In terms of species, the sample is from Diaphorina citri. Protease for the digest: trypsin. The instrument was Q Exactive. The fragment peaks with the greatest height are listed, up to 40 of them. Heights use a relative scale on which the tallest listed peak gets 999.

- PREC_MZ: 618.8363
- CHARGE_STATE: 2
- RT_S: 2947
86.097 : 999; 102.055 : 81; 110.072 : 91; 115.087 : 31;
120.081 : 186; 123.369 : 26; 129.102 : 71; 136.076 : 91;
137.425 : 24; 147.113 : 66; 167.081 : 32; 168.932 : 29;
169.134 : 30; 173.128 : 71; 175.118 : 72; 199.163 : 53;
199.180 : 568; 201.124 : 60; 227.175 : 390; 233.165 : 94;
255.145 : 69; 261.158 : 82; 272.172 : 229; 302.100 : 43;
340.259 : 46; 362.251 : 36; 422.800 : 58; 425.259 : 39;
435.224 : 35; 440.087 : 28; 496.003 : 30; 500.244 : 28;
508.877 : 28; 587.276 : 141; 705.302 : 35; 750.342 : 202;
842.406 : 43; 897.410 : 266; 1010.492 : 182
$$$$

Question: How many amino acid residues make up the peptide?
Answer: Its length is 10 residues.

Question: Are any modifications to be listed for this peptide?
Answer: The answer is no.

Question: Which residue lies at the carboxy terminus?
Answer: Arginine (R)

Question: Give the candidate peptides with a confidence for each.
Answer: LIIFYGEEPR
Match probability: 99%

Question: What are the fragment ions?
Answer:
86.097,immonium L/I
102.055,immonium E
120.081,immonium F
136.076,immonium Y
175.118,y1
199.180,a2
227.175,b2
233.165,internal IF-CO
255.145,y2-NH3
261.158,internal IF
272.172,y2
340.259,b3
587.276,y5
750.342,y6
897.410,y7
1010.492,y8